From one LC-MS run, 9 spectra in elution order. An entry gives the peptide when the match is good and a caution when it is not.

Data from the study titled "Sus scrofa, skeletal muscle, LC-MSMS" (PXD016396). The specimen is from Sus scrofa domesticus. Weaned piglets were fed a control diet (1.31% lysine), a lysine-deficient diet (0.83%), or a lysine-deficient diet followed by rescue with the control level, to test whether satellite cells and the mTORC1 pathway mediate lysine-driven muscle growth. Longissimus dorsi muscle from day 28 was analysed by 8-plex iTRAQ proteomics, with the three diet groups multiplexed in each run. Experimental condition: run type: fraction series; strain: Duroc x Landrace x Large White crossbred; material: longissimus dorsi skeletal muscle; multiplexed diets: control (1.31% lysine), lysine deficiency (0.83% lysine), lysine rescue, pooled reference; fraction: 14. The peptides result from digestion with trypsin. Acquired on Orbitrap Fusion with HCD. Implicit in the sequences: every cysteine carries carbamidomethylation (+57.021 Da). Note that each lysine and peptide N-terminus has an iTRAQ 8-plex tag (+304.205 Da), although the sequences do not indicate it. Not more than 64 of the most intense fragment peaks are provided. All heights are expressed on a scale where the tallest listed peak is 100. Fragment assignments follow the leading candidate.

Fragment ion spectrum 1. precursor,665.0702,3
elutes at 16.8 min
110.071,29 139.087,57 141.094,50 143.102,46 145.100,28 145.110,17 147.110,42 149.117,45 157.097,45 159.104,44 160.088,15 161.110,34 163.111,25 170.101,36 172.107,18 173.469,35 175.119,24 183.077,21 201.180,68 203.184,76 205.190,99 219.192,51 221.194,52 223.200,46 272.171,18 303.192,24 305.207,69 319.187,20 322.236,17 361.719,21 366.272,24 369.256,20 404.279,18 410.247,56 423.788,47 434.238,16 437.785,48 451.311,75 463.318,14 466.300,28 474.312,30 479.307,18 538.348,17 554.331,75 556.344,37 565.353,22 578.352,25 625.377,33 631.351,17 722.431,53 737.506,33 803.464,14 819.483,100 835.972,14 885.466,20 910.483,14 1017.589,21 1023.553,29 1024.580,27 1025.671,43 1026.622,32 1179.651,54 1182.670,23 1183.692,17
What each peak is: 451.311: y1 +K | 538.348: y2 +S | 625.377: y3 +S | 722.431: y4 +P | 361.719: y4^2+ | 819.483: y5 +P | 410.247: y5^2+ | 1017.589: y7 +PT | 737.506: b1 +K | 369.256: b1^2+ | 437.785: b2^2+ +H | 479.307: b3-H2O^2+ | 578.352: b5-H2O^2+ | 110.071: imm(H)
Suggested sequence: KHTPTPPSSK with an M+1 precursor
Conf.: 99%
Mods: only the fixed ones
Explained intensity: 24%
Residues the ladder does not order: P4-T5

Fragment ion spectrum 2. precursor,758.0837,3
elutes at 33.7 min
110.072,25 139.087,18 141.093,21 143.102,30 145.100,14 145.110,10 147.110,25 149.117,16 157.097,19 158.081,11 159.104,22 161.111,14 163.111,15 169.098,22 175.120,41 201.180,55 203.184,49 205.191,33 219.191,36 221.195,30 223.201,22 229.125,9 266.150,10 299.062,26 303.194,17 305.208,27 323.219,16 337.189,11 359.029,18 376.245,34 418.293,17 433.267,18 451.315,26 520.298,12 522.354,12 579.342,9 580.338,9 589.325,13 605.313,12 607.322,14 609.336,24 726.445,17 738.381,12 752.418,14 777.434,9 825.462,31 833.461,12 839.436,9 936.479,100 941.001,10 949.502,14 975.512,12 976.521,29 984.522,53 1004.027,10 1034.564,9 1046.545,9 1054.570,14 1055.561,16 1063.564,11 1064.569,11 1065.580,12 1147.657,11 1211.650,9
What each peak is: 175.120: y1 +R | 609.336: y5 | 738.381: y6 +E | 839.436: y7 +T | 936.479: y8 +P | 833.461: y12^2+ | 376.245: b1 +A | 433.267: b2 +G | 520.298: b3 +S | 589.325: b4-H2O | 752.418: precursor-NH3^3+
Suggested sequence: AGSSP(+15.99)PSKPTEYVTAR
Conf.: 35%
Other possibilities: AGSSPP(+15.99)SKPTEYVTAR (35%)

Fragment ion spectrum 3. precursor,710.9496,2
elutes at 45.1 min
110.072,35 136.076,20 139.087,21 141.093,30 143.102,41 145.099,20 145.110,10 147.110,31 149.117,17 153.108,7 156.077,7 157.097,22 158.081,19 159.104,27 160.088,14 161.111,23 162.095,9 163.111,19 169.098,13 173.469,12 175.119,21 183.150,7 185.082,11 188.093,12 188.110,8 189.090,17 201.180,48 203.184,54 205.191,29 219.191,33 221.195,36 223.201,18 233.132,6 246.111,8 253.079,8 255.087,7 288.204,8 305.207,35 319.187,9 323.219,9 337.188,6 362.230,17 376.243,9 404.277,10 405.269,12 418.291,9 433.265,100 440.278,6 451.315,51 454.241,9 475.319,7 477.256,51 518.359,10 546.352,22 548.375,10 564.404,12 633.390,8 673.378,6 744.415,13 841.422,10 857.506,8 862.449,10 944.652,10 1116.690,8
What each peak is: 451.315: y1 +K | 564.404: y2 +L | 944.652: y6 | 362.230: b1 +G | 477.256: b2 +D | 673.378: b4 +PV | 744.415: b5 +A | 857.506: b6 +I
Suggested sequence: GDPVAILK
Conf.: 70%

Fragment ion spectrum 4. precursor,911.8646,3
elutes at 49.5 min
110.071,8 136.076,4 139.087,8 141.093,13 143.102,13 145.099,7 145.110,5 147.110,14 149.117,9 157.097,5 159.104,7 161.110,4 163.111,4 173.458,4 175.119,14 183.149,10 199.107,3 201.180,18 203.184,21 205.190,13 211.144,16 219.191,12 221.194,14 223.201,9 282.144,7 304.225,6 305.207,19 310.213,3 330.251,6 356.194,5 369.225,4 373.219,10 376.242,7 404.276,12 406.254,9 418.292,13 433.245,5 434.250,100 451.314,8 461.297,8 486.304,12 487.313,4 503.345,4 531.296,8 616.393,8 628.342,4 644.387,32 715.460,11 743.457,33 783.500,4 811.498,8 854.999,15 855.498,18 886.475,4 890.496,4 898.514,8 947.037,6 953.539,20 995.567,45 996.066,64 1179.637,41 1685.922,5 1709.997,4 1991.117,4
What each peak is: 175.119: y1 +R | 373.219: y3 +PT | 486.304: y4 +L | 953.539: y8 | 1179.637: y10 +PE | 854.999: y12^2+ +PK | 898.514: y13^2+ +S | 947.037: y14^2+ +P | 995.567: y15^2+ +P | 434.250: b1 +E | 644.387: b3 +PL | 743.457: b4 +V | 356.194: y3-NH3 | 406.254: a1 | 616.393: a3 | 715.460: a4 | 183.149: int PL-CO | 199.107: int PT | 211.144: int PL | 282.144: int PPS | 310.213: int PLV | 811.498: int PPSPK | 855.498: y12^2+ 13C | 996.066: y15^2+ 13C
Suggested sequence: EPLVPPSPKPEPIQELPTR with an M+1 precursor
Conf.: 99%
Mods: only the fixed ones
Explained intensity: 61%
Residues the ladder does not order: P2-L3, P8-K9, P10-E11, P12-E15, P17-T18

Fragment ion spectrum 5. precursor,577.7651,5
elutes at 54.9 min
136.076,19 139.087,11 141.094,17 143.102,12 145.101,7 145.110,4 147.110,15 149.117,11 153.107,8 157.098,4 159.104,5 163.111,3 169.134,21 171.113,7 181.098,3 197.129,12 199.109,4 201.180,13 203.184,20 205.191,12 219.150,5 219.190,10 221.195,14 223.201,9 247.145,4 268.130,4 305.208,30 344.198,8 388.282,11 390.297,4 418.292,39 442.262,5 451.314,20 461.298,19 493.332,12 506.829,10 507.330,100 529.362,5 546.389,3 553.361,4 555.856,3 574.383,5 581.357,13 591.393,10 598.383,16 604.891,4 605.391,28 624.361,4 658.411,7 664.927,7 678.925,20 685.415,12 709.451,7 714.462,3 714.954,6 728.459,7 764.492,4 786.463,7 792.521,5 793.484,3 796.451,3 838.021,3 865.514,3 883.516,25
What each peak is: 451.314: y1 +K | 598.383: y2 +F | 685.415: y3 +S | 786.463: y4 +T | 883.516: y5 +P | 442.262: y5^2+ | 658.411: y6^2+ +K | 714.954: y7^2+ +L | 764.492: y8^2+ +V | 838.021: y9^2+ +F | 418.292: b1 +L | 581.357: b2 +Y | 507.330: b3^2+ +K | 555.856: b4^2+ +P | 605.391: b5^2+ +V | 678.925: b6^2+ +F | 728.459: b7^2+ +V | 865.514: y5-H2O | 390.297: a1 | 553.361: a2 | 169.134: int PV-CO | 171.113: int PT-CO | 181.098: int PT-H2O | 197.129: int PV | 199.109: int PT | 219.150: int VF-CO | 247.145: int VF | 344.198: int PVF | 546.389: int LK | 792.521: int FVLK | 136.076: imm(Y)
Suggested sequence: LYKPVFVLKPTSFK with an M+1 precursor
Conf.: 99%
Mods: only the fixed ones
Explained intensity: 58%
Residues the ladder does not order: none

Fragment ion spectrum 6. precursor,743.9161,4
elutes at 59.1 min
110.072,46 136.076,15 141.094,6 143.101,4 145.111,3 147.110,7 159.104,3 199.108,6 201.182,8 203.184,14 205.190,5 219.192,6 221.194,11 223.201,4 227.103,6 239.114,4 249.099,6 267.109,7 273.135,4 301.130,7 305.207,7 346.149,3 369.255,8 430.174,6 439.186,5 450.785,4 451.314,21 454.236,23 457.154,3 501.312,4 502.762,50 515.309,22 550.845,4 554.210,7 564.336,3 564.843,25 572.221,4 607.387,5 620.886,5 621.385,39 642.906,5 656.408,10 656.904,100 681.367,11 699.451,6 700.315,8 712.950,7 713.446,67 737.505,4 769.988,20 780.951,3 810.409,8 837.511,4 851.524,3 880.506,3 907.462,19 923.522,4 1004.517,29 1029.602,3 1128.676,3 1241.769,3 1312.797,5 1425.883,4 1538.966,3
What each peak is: 451.314: y1 +K | 681.367: y3 +DD | 810.409: y4 +E | 907.462: y5 +P | 454.236: y5^2+ | 1004.517: y6 +P | 502.762: y6^2+ | 737.505: b1 +K | 369.255: b1^2+ | 450.785: b2^2+ +Y | 1029.602: b3 +E | 515.309: b3^2+ | 1128.676: b4 +V | 564.843: b4^2+ | 1241.769: b5 +L | 621.385: b5^2+ | 1312.797: b6 +A | 656.904: b6^2+ | 1425.883: b7 +L | 713.446: b7^2+ | 1538.966: b8 +L | 769.988: b8^2+ | 851.524: b9^2+ +Y | 199.108: int EP-CO | 227.103: int EP | 239.114: int HE-CO | 249.099: int HE-H2O | 267.109: int HE | 273.135: int YH-CO | 301.130: int YH | 457.154: int PEDD | 110.072: imm(H) | 136.076: imm(Y)
Suggested sequence: KYEVLALLYHEPPEDDK with an M+1 precursor
Conf.: 99%
Mods: only the fixed ones
Explained intensity: 77%
Protein: Calsequestrin (CASQ1, A0A8D0QQ55)
Residues the ladder does not order: H10-E11

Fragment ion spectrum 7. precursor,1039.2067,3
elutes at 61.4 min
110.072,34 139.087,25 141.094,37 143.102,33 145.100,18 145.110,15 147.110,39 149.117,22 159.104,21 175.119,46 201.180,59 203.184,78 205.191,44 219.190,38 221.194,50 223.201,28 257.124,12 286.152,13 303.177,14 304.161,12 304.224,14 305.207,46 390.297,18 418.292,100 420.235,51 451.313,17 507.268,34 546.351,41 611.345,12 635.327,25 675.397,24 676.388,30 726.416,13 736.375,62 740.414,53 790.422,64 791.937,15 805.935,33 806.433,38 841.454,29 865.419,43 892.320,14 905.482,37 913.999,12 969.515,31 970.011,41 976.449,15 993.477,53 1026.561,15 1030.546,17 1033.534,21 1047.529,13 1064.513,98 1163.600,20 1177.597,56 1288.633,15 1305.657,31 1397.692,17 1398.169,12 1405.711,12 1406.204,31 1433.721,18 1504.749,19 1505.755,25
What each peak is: 175.119: y1 +R | 303.177: y2 +Q | 507.268: y4 +GF | 635.327: y5 +Q | 736.375: y6 +T | 865.419: y7 +E | 993.477: y8 +Q | 1064.513: y9 +A | 1177.597: y10 +L | 1305.657: y11 +Q | 1433.721: y12 +Q | 1504.749: y13 +A | 418.292: b1 +L | 546.351: b2 +Q | 675.397: b3 +E | 790.422: b4 +D | 676.388: b6^2+ +KE | 740.414: b7^2+ +Q | 805.935: b8^2+ +M | 841.454: b9^2+ +A | 905.482: b10^2+ +Q | 969.515: b11^2+ +Q | 286.152: y2-NH3 | 976.449: y8-NH3 | 1288.633: y11-NH3 | 390.297: a1 | 257.124: int QQ | 806.433: b8^2+ 13C | 970.011: b11^2+ 13C | 1505.755: y13 13C
Suggested sequence: LQEDKEQMAQQLAQETQGFQR with an M+1 precursor
Conf.: 99%
Mods: only the fixed ones
Explained intensity: 55%
Residues the ladder does not order: K5-E6, G18-F19

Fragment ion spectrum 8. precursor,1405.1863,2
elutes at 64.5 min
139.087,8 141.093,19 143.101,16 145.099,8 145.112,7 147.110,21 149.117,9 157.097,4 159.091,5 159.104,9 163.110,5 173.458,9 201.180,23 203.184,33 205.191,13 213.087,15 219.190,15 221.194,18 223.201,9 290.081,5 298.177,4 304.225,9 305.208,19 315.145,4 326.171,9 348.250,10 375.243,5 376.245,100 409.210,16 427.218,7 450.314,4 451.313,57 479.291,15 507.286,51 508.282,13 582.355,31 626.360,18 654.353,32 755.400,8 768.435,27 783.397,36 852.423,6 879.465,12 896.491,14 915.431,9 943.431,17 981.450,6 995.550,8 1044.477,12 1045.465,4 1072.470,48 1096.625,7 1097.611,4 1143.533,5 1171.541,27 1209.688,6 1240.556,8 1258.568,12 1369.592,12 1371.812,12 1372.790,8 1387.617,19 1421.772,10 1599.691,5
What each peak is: 451.313: y1 +K | 582.355: y2 +M | 768.435: y3 +W | 896.491: y4 +Q | 995.550: y5 +V | 1096.625: y6 +T | 1209.688: y7 +I | 1421.772: y9 +PD | 376.245: b1 +A | 507.286: b2 +M | 654.353: b3 +F | 783.397: b4 +E | 943.431: b5 +C | 1072.470: b6 +E | 1171.541: b7 +V | 1258.568: b8 +S | 1387.617: b9 +E | 1599.691: b11 +PD | 879.465: y4-NH3 | 1240.556: b8-H2O | 1369.592: b9-H2O | 348.250: a1 | 479.291: a2 | 626.360: a3 | 755.400: a4 | 915.431: a5 | 1044.477: a6 | 213.087: int PD | 290.081: int EC | 315.145: int QW | 326.171: int PDI | 427.218: int PDIT | 159.091: imm(W)
Suggested sequence: AMFECEVSEPDITVQWMK with an M+1 precursor
Conf.: 99%
Mods: only the fixed ones
Explained intensity: 66%
Residues the ladder does not order: P10-D11

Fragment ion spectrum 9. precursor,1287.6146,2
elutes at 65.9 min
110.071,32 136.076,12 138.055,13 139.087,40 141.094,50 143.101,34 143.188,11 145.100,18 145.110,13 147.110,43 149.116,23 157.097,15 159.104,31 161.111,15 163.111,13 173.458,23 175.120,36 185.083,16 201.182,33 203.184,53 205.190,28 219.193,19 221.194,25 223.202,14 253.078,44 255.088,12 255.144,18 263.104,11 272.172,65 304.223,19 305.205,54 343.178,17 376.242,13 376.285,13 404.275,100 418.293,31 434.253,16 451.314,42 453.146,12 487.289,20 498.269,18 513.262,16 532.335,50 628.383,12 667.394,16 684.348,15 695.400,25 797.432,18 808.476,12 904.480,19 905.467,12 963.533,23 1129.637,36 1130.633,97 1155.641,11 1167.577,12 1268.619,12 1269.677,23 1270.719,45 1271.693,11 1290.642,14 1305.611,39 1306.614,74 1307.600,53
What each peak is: 175.120: y1 +R | 272.172: y2 +P | 498.269: y4 +PE | 1305.611: y11 | 404.275: b1 +V | 532.335: b2 +Q | 695.400: b3 +Y | 808.476: b4 +L | 1268.619: b8 | 255.144: y2-NH3 | 376.285: a1 | 136.076: imm(Y) | 1306.614: y11 13C
Suggested sequence: VQYLEDTDPFACANFPEPR with an M+1 precursor
Conf.: 90%
Mods: only the fixed ones
Explained intensity: 27%
Protein: Formin homology 2 domain containing 1 (FHOD1, A0A8W4F971)
Residues the ladder does not order: E5-D8, P9-F15, P16-E17